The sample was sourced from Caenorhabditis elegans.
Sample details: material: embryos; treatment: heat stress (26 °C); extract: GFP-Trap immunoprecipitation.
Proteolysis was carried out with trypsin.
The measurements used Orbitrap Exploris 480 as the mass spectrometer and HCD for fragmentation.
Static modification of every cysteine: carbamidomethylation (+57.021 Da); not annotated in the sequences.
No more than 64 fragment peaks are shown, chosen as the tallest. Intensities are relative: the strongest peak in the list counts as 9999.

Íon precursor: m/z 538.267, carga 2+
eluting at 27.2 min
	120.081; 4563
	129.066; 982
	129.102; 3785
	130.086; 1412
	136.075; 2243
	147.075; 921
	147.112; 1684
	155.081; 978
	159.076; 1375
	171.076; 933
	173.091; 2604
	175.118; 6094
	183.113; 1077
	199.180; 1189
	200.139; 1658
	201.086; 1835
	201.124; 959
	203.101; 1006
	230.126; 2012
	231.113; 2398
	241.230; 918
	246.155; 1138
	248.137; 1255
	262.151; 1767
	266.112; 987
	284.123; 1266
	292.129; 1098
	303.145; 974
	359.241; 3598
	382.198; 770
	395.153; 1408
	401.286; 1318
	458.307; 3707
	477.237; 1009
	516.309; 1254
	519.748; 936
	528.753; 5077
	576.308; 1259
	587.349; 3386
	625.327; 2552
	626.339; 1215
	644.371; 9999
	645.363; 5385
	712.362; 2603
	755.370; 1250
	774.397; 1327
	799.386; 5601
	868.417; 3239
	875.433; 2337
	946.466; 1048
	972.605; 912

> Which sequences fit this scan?
EATEEDLLR - 99%

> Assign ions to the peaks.
y1+ 175.118
y3+ 401.286
y4+ 516.309
y5+ 645.363
y6+ 774.397
y7+ 875.433
y8+ 946.466
b2+ 201.086
b3-H2O+ 284.123
a2+ 173.091

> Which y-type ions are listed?
y1, y3, y4, y5, y6, y7 and y8.

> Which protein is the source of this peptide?
Acireductone dioxygenase (CELE_F42F12.4, Q20340), residues 24 to 32.

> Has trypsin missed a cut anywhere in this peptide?
No site was missed.